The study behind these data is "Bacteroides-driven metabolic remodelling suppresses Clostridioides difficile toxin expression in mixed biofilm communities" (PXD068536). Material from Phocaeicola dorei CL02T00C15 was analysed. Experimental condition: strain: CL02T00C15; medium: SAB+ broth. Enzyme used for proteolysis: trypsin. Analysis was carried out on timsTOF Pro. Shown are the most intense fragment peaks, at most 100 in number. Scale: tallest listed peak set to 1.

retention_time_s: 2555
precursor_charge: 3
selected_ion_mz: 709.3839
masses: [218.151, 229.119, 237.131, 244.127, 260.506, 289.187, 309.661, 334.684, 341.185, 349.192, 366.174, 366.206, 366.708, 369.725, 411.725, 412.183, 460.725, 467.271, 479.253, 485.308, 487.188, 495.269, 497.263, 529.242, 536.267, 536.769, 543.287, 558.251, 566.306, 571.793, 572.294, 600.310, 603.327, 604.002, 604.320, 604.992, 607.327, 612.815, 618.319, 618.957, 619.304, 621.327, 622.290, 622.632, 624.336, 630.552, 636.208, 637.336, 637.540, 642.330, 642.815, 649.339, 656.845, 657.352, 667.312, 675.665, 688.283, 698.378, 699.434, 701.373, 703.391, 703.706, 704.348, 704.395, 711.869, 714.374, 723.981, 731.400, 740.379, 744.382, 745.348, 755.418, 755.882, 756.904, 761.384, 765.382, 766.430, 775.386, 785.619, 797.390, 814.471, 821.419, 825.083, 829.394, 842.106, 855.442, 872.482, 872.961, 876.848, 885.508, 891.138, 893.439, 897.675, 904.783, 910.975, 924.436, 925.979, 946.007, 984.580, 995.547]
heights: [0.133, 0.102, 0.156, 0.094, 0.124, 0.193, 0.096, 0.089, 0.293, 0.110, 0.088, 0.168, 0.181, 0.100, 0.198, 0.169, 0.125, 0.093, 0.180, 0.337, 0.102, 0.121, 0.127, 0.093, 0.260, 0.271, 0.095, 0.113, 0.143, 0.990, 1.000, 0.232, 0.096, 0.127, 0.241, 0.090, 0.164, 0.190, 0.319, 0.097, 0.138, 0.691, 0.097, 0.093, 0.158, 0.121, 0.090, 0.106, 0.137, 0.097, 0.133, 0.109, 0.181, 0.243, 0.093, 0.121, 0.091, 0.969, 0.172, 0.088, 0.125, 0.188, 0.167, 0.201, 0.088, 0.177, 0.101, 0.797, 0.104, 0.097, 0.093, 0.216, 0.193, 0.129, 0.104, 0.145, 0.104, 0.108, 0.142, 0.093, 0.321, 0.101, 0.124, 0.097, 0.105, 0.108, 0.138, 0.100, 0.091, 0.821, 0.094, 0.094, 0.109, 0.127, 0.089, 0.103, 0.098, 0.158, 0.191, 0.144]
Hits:
* HVFPHLPENAVADTLPVAAK | 99%
Theoretical neutral mass: 2125.1320 Da | Precursor error: -1.0 ppm | Explained intensity: 55% | Bond coverage: 12 of 19 | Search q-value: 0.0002
Marked peaks:
ion	m/z
b10^2 M+1	572.294
b10^2	571.793
y14^2	698.378
y9	885.508
b6	731.400
b11^2	621.327
y5	485.308
y8	814.471
b5	618.319
b9^2 M+1	536.769
b9^2	536.267
b12^2 M+1	657.352
b5-18	600.310
y3	289.187
b14-18^2	755.882
y10	984.580
b11-17^2	612.815
prec-17^3	703.706
b12^2	656.845
b8^2	479.253
y7	699.434
internal PENA	412.183
b6^2	366.206
b18-18^2	946.007
b2	237.131
y2	218.151
prec-18^3	703.391
internal FPHL	495.269
b15^2	821.419
b5^2	309.661
b17-17^2	910.975